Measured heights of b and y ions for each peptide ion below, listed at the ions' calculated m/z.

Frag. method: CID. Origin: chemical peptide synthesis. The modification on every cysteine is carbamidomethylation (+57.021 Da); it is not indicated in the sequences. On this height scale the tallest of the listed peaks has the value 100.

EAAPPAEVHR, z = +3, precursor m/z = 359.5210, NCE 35
mz=175.119; y=1; assignment=y1
mz=206.127; y=2; assignment=y3 2+
mz=306.167; y=2; assignment=y5 2+
mz=312.178; y=1; assignment=y2
mz=354.693; y=4; assignment=y6 2+
mz=403.219; y=100; assignment=y7 2+
mz=411.246; y=2; assignment=y3
mz=438.738; y=13; assignment=y8 2+
mz=540.289; y=4; assignment=y4
mz=611.326; y=2; assignment=y5

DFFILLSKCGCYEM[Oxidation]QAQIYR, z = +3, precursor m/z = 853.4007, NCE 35
mz=338.182; y=24; assignment=y2
mz=410.171; y=18; assignment=b3
mz=451.266; y=24; assignment=y3
mz=463.232; y=6; assignment=y7 2+
mz=523.255; y=18; assignment=b4
mz=527.753; y=6; assignment=y8 2+
mz=579.325; y=26; assignment=y4
mz=591.305; y=12; assignment=b10 2+
mz=609.285; y=18; assignment=y9 2+
mz=636.339; y=24; assignment=b5
mz=650.362; y=29; assignment=y5
mz=671.320; y=9; assignment=b11 2+
mz=689.300; y=9; assignment=y10 2+
mz=717.811; y=94; assignment=y11 2+
mz=749.423; y=44; assignment=b6
mz=752.852; y=9; assignment=b12 2+
mz=778.421; y=35; assignment=y6
mz=797.826; y=76; assignment=y12 2+
mz=817.373; y=26; assignment=b13 2+
mz=836.455; y=44; assignment=b7
mz=861.873; y=9; assignment=y13 2+
mz=890.891; y=6; assignment=b14 2+
mz=905.389; y=100; assignment=y14 2+
mz=925.456; y=18; assignment=y7
mz=954.920; y=15; assignment=b15 2+
mz=961.932; y=44; assignment=y15 2+
mz=964.550; y=15; assignment=b8
mz=990.439; y=53; assignment=b16 2+
mz=1018.474; y=91; assignment=y16 2+
mz=1054.499; y=35; assignment=y8
mz=1075.016; y=41; assignment=y17 2+
mz=1111.010; y=100; assignment=b18 2+
mz=1124.581; y=12; assignment=b9
mz=1148.550; y=12; assignment=y18 2+
mz=1181.602; y=9; assignment=b10
mz=1192.542; y=59; assignment=b19 2+
mz=1217.562; y=6; assignment=y9
mz=1341.633; y=12; assignment=b11
mz=1504.696; y=6; assignment=b12
mz=1633.739; y=6; assignment=b13

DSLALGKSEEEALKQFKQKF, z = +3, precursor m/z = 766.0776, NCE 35
mz=294.181; y=4; assignment=y2
mz=316.150; y=7; assignment=b3
mz=386.714; y=3; assignment=b8 2+
mz=387.187; y=13; assignment=b4
mz=422.240; y=3; assignment=y3
mz=477.282; y=3; assignment=y7 2+
mz=500.271; y=6; assignment=b5
mz=515.756; y=3; assignment=b10 2+
mz=533.824; y=3; assignment=y8 2+
mz=550.335; y=4; assignment=y4
mz=557.293; y=1; assignment=b6
mz=569.343; y=4; assignment=y9 2+
mz=580.278; y=3; assignment=b11 2+
mz=615.796; y=4; assignment=b12 2+
mz=633.864; y=4; assignment=y10 2+
mz=672.338; y=6; assignment=b13 2+
mz=697.403; y=7; assignment=y5
mz=736.386; y=3; assignment=b14 2+
mz=772.420; y=1; assignment=b8
mz=800.415; y=4; assignment=b15 2+
mz=806.422; y=21; assignment=y13 2+
mz=825.462; y=10; assignment=y6
mz=870.470; y=13; assignment=y14 2+
mz=873.949; y=7; assignment=b16 2+
mz=898.981; y=100; assignment=y15 2+
mz=901.463; y=6; assignment=b9
mz=937.997; y=33; assignment=b17 2+
mz=953.557; y=10; assignment=y7
mz=955.523; y=63; assignment=y16 2+
mz=991.041; y=43; assignment=y17 2+
mz=1002.026; y=25; assignment=b18 2+
mz=1030.505; y=4; assignment=b10
mz=1047.583; y=7; assignment=y18 2+
mz=1066.641; y=6; assignment=y8
mz=1137.678; y=1; assignment=y9
mz=1159.548; y=4; assignment=b11
mz=1230.585; y=4; assignment=b12
mz=1343.669; y=6; assignment=b13
mz=1471.764; y=1; assignment=b14

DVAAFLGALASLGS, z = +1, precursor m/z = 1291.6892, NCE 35
mz=617.329; y=4; assignment=b6
mz=674.351; y=1; assignment=b7
mz=675.367; y=3; assignment=y8
mz=745.388; y=17; assignment=b8
mz=788.451; y=4; assignment=y9
mz=858.472; y=46; assignment=b9
mz=929.509; y=74; assignment=b10
mz=935.520; y=3; assignment=y10
mz=1006.557; y=3; assignment=y11
mz=1016.541; y=54; assignment=b11
mz=1129.625; y=100; assignment=b12
mz=1186.647; y=79; assignment=b13

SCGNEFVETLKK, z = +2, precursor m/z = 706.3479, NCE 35
mz=248.070; y=20; assignment=b2
mz=275.208; y=12; assignment=y2
mz=305.091; y=5; assignment=b3
mz=388.292; y=10; assignment=y3
mz=419.134; y=7; assignment=b4
mz=432.763; y=1; assignment=y7 2+
mz=489.340; y=50; assignment=y4
mz=497.284; y=2; assignment=y8 2+
mz=548.177; y=27; assignment=b5
mz=554.306; y=8; assignment=y9 2+
mz=582.817; y=53; assignment=y10 2+
mz=618.382; y=68; assignment=y5
mz=633.295; y=3; assignment=b11 2+
mz=662.832; y=37; assignment=y11 2+
mz=695.245; y=8; assignment=b6
mz=717.451; y=45; assignment=y6
mz=794.314; y=11; assignment=b7
mz=864.519; y=94; assignment=y7
mz=923.356; y=9; assignment=b8
mz=993.562; y=29; assignment=y8
mz=1024.404; y=5; assignment=b9
mz=1107.604; y=22; assignment=y9
mz=1137.488; y=11; assignment=b10
mz=1164.626; y=100; assignment=y10
mz=1265.583; y=9; assignment=b11

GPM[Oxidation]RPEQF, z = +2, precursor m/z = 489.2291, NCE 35
mz=166.086; y=6; assignment=y1
mz=294.145; y=4; assignment=y2
mz=342.660; y=2; assignment=b6 2+
mz=406.690; y=100; assignment=b7 2+
mz=458.218; y=20; assignment=b4
mz=460.718; y=5; assignment=y7 2+
mz=520.240; y=13; assignment=y4
mz=555.271; y=1; assignment=b5
mz=676.341; y=7; assignment=y5
mz=684.313; y=12; assignment=b6
mz=812.372; y=11; assignment=b7
mz=823.377; y=5; assignment=y6

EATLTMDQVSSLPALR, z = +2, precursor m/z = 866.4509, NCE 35
mz=288.203; y=2; assignment=y2
mz=359.240; y=1; assignment=y3
mz=415.219; y=1; assignment=b4
mz=456.293; y=100; assignment=y4
mz=516.266; y=2; assignment=b5
mz=569.377; y=22; assignment=y5
mz=647.307; y=2; assignment=b6
mz=656.409; y=19; assignment=y6
mz=715.887; y=3; assignment=y13 2+
mz=743.441; y=47; assignment=y7
mz=762.334; y=3; assignment=b7
mz=766.411; y=3; assignment=y14 2+
mz=842.509; y=13; assignment=y8
mz=890.392; y=3; assignment=b8
mz=970.568; y=8; assignment=y9
mz=989.461; y=14; assignment=b9
mz=1076.493; y=7; assignment=b10
mz=1085.595; y=16; assignment=y10
mz=1163.525; y=6; assignment=b11
mz=1216.635; y=12; assignment=y11
mz=1276.609; y=17; assignment=b12
mz=1317.683; y=11; assignment=y12
mz=1557.783; y=2; assignment=b15

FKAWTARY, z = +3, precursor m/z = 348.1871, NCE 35
mz=182.081; y=5; assignment=y1
mz=205.113; y=3; assignment=y3 2+
mz=255.637; y=13; assignment=y4 2+
mz=267.147; y=17; assignment=b4 2+
mz=276.171; y=8; assignment=b2
mz=317.671; y=32; assignment=b5 2+
mz=338.182; y=14; assignment=y2
mz=384.195; y=2; assignment=y6 2+
mz=409.219; y=67; assignment=y3
mz=431.240; y=6; assignment=b7 2+
mz=448.243; y=100; assignment=y7 2+
mz=510.267; y=19; assignment=y4
mz=533.287; y=5; assignment=b4
mz=634.335; y=1; assignment=b5